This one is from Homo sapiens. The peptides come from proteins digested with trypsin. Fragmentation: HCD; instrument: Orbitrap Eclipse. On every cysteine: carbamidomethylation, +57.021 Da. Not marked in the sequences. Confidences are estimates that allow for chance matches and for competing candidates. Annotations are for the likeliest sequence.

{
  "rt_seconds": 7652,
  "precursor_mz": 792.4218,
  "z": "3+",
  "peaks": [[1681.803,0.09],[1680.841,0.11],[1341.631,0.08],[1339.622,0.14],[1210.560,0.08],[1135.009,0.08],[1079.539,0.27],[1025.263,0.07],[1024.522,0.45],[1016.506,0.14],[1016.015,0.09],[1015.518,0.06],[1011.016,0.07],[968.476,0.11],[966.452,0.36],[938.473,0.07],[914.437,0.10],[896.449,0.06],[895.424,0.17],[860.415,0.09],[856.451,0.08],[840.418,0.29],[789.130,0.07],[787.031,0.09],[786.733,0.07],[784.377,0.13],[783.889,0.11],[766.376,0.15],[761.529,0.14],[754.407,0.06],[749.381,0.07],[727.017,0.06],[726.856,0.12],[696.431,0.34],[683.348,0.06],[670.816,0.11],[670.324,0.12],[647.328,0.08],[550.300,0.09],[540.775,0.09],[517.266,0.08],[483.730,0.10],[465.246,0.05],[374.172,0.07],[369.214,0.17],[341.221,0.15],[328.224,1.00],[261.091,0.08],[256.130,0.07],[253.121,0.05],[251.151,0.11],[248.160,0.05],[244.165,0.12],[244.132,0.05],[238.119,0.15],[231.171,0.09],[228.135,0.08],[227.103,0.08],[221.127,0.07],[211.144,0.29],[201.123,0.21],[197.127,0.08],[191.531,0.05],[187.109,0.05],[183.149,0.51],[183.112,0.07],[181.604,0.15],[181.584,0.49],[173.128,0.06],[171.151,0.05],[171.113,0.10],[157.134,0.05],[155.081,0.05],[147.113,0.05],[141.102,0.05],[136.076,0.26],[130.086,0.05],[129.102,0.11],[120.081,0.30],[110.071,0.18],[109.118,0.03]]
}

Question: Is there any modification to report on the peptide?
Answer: The answer is no.

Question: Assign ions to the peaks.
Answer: 110.07 -> imm H, 171.11 -> int. GL, 173.13 -> int. LS-CO, 183.11 -> int. LS-H2O, 183.15 -> int. LP-CO, 201.12 -> int. LS, 211.14 -> int. LP, 228.14 -> int. LN, 231.17 -> y2, 238.12 -> int. PTG-H2O, 251.15 -> b2, 256.13 -> int. PTG, 261.09 -> int. ME, 328.22 -> y3, 341.22 -> int. LNL, 369.21 -> int. LPTG, 374.17 -> int. IME, 483.73 -> b9^2, 550.30 -> b5, 670.32 -> b12^2, 696.43 -> y7, 726.86 -> b13^2, 766.38 -> b7, 783.89 -> b14^2, 840.42 -> b15^2, 895.42 -> b8, 966.45 -> b9, 1015.52 -> b19-H2O^2, 1016.02 -> b19-NH3^2, 1024.52 -> b19^2, 1079.54 -> b10, 1339.62 -> b12

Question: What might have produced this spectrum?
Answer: HLEGLSEEAIMELNLPTGIPIV
ID confidence: 99%
Other contenders: none in contention

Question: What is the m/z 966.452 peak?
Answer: m/z 966.452 = b9; the first 9 residues (HLEGLSEEA), charge 1+.

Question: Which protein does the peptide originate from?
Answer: Phosphoglycerate mutase 1 (PGAM1, P18669), residues 196 to 217.

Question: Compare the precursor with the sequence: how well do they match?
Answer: Calculated m/z: 792.4224; error: -0.8 ppm.

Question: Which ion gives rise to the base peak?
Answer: Ion: y3. m/z: 328.224. Corresponds to the last 3 residues (PIV), charge 1+.